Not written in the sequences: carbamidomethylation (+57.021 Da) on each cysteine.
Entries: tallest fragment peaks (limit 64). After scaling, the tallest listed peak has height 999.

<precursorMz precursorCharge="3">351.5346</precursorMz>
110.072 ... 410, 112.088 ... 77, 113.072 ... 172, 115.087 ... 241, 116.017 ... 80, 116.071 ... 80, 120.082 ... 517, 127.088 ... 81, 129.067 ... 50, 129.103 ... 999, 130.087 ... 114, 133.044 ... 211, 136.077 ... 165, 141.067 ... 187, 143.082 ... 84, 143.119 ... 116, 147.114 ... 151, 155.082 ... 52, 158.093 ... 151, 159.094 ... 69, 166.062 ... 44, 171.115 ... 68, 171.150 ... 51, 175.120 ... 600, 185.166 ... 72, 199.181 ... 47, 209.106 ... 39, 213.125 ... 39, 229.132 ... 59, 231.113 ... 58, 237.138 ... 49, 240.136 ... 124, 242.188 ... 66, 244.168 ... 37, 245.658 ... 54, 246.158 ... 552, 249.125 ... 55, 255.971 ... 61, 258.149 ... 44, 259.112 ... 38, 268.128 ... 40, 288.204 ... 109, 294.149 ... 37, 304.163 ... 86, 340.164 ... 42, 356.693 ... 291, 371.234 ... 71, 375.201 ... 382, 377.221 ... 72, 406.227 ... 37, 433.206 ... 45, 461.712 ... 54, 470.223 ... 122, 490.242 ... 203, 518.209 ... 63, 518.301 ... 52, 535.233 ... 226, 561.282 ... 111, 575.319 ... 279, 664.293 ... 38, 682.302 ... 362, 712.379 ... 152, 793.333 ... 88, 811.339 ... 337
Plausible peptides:
1) AAVVHGTELR: confident
PTMs: none
Monoisotopic mass: 1051.5774 Da
Mass error: +4.3 ppm
Bond coverage: 7 of 9
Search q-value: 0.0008
Neutral mass: 1051.582 Da
Order taken from the database: T7-E8
Fragment annotation:
110.072 ... 410 [immonium H], 112.088 ... 77 [immonium R-NH3], 113.072 ... 172 [?], 115.087 ... 241 [a2], 116.017 ... 80 [?], 116.071 ... 80 [?], 120.082 ... 517 [?], 127.088 ... 81 [?], 129.067 ... 50 [?], 129.103 ... 999 [?], 130.087 ... 114 [?], 133.044 ... 211 [?], 136.077 ... 165 [?], 141.067 ... 187 [?], 143.082 ... 84 [b2], 143.119 ... 116 [?], 147.114 ... 151 [?], 155.082 ... 52 [?], 158.093 ... 151 [y1-NH3], 159.094 ... 69 [?], 166.062 ... 44 [?], 171.115 ... 68 [?], 171.150 ... 51 [?], 175.120 ... 600 [y1], 185.166 ... 72 [?], 199.181 ... 47 [?], 209.106 ... 39 [?], 213.125 ... 39 [?], 229.132 ... 59 [?], 231.113 ... 58 [?], 237.138 ... 49 [?], 240.136 ... 124 [?], 242.188 ... 66 [?], 244.168 ... 37 [?], 245.658 ... 54 [?], 246.158 ... 552 [?], 249.125 ... 55 [?], 255.971 ... 61 [?], 258.149 ... 44 [?], 259.112 ... 38 [?], 268.128 ... 40 [?], 288.204 ... 109 [y2], 294.149 ... 37 [?], 304.163 ... 86 [?], 340.164 ... 42 [?], 356.693 ... 291 [y6^2], 371.234 ... 71 [?], 375.201 ... 382 [?], 377.221 ... 72 [?], 406.227 ... 37 [y7^2], 433.206 ... 45 [?], 461.712 ... 54 [?], 470.223 ... 122 [?], 490.242 ... 203 [?], 518.209 ... 63 [?], 518.301 ... 52 [y4], 535.233 ... 226 [?], 561.282 ... 111 [?], 575.319 ... 279 [y5], 664.293 ... 38 [?], 682.302 ... 362 [?], 712.379 ... 152 [y6], 793.333 ... 88 [?], 811.339 ... 337 [?]
Probably mixed in: LKEFCEAR, 3+, precursor 351.51. Ions: b2 242.188, y2 246.158, b3 371.234, y3 375.201, y4 535.233, y5 682.302

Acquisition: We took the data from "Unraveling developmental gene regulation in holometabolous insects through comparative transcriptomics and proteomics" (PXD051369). Sample: Bombyx mori. Experimental condition: material: whole animal; time: egg, freshly laid (white); stage: egg. Protease for the digest: trypsin. The instrument in this experiment was Orbitrap Exploris 480; ions were fragmented by HCD.